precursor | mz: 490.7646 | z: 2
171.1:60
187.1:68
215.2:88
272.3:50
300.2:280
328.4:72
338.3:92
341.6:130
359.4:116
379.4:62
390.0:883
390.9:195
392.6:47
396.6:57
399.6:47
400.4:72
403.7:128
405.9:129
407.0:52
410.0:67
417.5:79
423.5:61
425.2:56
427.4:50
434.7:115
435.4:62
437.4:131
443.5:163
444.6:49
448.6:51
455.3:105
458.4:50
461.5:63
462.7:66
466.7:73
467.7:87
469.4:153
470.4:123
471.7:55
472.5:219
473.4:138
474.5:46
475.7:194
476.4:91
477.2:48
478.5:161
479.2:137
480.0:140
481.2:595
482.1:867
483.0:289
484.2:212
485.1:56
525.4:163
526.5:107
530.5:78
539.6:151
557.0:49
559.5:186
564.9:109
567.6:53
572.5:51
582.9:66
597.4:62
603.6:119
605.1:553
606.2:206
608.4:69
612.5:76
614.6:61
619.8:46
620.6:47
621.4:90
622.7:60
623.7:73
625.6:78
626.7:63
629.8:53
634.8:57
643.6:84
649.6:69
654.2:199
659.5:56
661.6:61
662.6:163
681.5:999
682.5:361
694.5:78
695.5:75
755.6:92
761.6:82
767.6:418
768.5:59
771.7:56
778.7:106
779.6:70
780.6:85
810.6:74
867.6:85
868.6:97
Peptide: LGEPFVYR
Est. probability: 90%
Could also be: n/a
Modified residues: none
Formula: C47H69N11O12
Explained intensity: 22%
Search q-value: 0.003
Precursor neutral mass: 979.515 Da
Fragment assignments: b2 = 171.1, a3 = 272.3, b3 = 300.2, y2 = 338.3, y6++ = 405.9, y3 = 437.4, prec-H2O++ = 482.1, y5 = 681.5, y5 M+1 = 682.5, y7 = 867.6

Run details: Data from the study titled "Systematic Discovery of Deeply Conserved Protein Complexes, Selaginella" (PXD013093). Organism(s): Selaginella moellendorffii. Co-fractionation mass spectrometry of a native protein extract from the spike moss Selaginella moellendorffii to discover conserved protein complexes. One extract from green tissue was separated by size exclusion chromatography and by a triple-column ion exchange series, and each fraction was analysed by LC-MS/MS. Experimental condition: run type: fraction series; material: green tissue; extract: native protein extract, size exclusion chromatography; fraction: SEC fraction 23. Cleaved with trypsin. Instrument of acquisition: Orbitrap Fusion Lumos. Fragment masses are of low resolution, good to about 0.5 m/z.